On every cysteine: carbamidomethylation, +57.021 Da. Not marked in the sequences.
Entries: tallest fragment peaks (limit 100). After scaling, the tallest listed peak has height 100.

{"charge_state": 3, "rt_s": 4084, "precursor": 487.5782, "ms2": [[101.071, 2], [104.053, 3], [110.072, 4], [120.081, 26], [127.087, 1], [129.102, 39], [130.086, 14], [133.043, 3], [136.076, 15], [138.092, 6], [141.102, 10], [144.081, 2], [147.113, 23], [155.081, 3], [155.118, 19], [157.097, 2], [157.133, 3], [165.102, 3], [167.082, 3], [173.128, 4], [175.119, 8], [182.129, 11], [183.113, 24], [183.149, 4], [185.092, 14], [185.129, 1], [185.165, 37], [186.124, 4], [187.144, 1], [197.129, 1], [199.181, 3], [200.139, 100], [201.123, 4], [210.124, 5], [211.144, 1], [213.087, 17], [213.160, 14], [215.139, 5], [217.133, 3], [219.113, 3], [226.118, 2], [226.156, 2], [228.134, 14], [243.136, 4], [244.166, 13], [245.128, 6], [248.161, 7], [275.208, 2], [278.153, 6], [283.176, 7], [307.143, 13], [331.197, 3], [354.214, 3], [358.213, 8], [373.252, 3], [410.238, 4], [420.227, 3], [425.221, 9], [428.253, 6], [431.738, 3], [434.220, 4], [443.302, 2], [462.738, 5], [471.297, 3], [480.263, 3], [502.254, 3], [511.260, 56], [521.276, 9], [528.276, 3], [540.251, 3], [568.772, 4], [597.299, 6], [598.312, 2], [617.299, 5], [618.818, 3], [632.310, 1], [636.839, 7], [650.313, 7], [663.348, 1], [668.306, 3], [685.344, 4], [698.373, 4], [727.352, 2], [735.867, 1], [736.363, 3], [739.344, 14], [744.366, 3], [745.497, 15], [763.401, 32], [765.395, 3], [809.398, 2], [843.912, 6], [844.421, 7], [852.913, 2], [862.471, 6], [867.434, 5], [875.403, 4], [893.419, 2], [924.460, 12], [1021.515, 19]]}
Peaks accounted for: {"147.113": "y1", "278.153": "y2", "425.221": "y3", "540.251": "y4", "668.306": "y5", "739.344": "y6", "867.434": "y7", "434.220": "y7++", "924.460": "y8", "462.738": "y8++", "1021.515": "y9", "511.260": "y9++", "568.772": "y10++", "617.299": "y11++", "228.134": "b2", "129.102": "y1-H2O", "130.086": "y1-NH3", "502.254": "y9-H2O++", "210.124": "b2-H2O", "200.139": "a2", "283.176": "int PGK", "354.214": "int PGKA", "597.299": "int PGKAQD", "101.071": "imm Q", "104.053": "imm M", "120.081": "imm F"}
Possible peptides:
1) NLPDPGKAQDFMK [firm]
PTMs: none | Elemental formula: C64H101N17O20S | Mass error: -0.1 ppm | Cleavages seen: 11 of 12 | From protein: Sister chromatid cohesion protein PDS5 homolog B (PDS5B, Q9NTI5) | Neutral mass: 1459.713 Da | Residues whose order the peaks leave open: N1-L2

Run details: The sample derives from Homo sapiens. Sample conditions: material: peripheral blood mononuclear cells; treatment: inflammatory stimulation plus dexamethasone; extract: nuclear proteins; method: Q Exactive LC-MS/MS. The protease used was trypsin. The fragmentation method was HCD.